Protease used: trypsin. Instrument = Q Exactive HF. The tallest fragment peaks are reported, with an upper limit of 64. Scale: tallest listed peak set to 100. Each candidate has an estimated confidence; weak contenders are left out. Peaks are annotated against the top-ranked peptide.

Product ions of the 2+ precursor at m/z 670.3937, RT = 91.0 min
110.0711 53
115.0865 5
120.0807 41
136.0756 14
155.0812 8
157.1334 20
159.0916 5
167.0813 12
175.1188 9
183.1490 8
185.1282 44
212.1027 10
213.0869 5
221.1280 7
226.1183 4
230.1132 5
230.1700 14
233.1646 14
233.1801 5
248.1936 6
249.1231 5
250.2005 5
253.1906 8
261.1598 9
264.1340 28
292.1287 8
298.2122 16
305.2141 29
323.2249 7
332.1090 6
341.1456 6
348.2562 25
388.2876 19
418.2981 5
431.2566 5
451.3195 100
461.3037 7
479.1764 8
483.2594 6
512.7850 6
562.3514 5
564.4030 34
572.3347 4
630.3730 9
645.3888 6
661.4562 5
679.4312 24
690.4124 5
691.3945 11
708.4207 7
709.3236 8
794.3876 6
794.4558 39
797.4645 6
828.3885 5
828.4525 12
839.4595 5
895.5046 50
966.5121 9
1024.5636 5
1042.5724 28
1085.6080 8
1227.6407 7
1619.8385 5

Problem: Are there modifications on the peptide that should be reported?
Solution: Yes, namely a TMTpro tag on K9.

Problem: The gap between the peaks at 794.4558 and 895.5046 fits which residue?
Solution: They sit 101.0488 apart, and that matches threonine (T) (residue mass 101.0477).

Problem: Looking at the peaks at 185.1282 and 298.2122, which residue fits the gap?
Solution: Between the peaks lies a gap of 113.0840, matching leucine or isoleucine (L/I), for which the residue mass is 113.0841.

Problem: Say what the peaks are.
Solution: y(1) 451.3195; y(2) 564.4030; y(3) 679.4312; y(4) 794.4558; y(5) 895.5046; y(6) 1042.5724; b(2) 185.1282; b(3) 298.2122; y(6)-18 1024.5636; y(6)-18^2 512.7850; a(2) 157.1334; int(FT-28) 221.1280; int(IF-28) 233.1646; int(FT) 249.1231; int(IF) 261.1598; int(TDD) 332.1090; int(FTDD) 479.1764; immonium F 120.0807; intact tag 305.2141

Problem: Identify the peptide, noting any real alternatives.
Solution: LAIFTDDIK(tmtpro)
Conf.: confident

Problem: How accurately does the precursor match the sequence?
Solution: Error +0.7 ppm vs. calculated m/z 670.3933.

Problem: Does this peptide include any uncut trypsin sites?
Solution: None.

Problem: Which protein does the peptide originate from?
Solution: Syntaxin-1B (Stx1b, P61265), residues 173 to 181.

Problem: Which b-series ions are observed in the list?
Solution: b2 and b3.